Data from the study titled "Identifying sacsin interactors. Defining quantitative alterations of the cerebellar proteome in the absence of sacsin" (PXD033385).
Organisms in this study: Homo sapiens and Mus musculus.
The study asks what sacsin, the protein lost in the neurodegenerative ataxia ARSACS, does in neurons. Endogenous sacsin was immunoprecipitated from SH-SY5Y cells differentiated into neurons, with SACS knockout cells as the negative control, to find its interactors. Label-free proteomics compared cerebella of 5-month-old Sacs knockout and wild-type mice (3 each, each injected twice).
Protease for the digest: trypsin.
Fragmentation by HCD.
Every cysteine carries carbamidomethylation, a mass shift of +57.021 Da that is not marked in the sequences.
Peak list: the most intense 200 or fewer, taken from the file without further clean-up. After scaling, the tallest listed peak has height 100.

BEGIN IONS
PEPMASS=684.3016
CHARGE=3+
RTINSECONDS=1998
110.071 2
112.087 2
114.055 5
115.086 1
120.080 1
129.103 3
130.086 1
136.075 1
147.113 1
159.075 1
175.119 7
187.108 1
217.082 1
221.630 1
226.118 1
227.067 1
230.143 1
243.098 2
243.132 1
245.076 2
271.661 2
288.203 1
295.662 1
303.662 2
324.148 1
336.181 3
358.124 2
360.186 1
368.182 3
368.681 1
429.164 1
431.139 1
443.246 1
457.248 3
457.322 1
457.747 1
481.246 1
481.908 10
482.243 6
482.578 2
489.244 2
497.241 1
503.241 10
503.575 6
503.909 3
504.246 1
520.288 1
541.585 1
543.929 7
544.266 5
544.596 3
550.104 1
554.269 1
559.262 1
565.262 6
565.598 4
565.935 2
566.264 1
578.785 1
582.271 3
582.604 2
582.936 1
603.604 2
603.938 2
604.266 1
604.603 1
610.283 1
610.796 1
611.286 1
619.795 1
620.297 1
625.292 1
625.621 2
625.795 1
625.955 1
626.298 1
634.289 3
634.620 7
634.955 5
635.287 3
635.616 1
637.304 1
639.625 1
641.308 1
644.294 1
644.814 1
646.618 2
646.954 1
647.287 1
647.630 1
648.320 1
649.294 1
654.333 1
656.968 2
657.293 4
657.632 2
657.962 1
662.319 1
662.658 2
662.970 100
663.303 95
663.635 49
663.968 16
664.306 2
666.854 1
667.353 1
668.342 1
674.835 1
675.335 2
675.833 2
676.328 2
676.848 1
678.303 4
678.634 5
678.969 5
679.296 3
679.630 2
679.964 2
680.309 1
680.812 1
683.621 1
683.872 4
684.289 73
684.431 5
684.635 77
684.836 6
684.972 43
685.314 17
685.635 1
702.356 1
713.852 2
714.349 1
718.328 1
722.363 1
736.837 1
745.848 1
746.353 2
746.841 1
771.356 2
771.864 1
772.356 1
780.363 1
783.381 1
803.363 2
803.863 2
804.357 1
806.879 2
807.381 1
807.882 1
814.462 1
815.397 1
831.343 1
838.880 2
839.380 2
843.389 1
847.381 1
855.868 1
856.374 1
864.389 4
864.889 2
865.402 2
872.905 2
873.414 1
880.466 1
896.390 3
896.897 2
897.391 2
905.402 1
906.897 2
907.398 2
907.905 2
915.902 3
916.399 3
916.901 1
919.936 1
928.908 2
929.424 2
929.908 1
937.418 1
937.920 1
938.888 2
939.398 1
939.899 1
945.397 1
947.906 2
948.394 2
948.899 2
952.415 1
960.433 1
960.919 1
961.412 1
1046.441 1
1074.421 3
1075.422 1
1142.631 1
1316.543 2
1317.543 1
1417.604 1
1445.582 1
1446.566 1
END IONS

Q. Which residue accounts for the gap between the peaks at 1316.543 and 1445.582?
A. The spacing of 129.039 matches glutamate (E), whose residue mass is 129.043.

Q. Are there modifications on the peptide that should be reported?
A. Yes. Modification(s): acetylation on the N-terminus and oxidation on M13.

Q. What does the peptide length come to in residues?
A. 16 amino acid residues.

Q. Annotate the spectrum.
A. 175.12 y1, 230.14 y3++, 303.66 y4++, 368.18 y5++, 489.24 y7++, 565.26 y13+++, 603.60 y14+++, 646.62 y15+++, 114.06 b1, 243.10 b2, 358.12 b3, 429.16 b4, 1074.42 b9, 1316.54 b11, 1445.58 b12, 938.89 b15++, 221.63 y3-NH3++, 271.66 y4-CH4SO++, 718.33 y5-NH3, 336.18 y5-CH4SO++, 457.25 y7-CH4SO++, 745.85 y11-NH3++, 803.36 y12-NH3++, 838.88 y13-NH3++, 896.39 y14-NH3++, 960.92 y15-NH3++, 662.97 p-CH4SO+++, 678.30 p-H2O+++, 112.09 Imm-R-NH3, 368.68 y5++ isotope, 457.75 y7-CH4SO++ isotope, 565.60 y13+++ isotope, 565.94 y13+++ 2nd isotope, 603.94 y14+++ isotope, 646.95 y15+++ isotope, 647.29 y15+++ 2nd isotope, 663.30 p-CH4SO+++ isotope, 663.64 p-CH4SO+++ 2nd isotope, 663.97 p-CH4SO+++ 3rd isotope, 678.63 p-H2O+++ isotope, 678.97 p-H2O+++ 2nd isotope, 746.35 y11-NH3++ isotope, 803.86 y12-NH3++ isotope, 839.38 y13-NH3++ isotope, 896.90 y14-NH3++ isotope, 897.39 y14-NH3++ 2nd isotope, 939.40 b15++ isotope, 939.90 b15++ 2nd isotope, 1075.42 b9 isotope, 1317.54 b11 isotope

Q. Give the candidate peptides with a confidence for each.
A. [Acetyl]-AEDADMRNELEEM[Oxidation]QRR
ID confidence: firm, 99%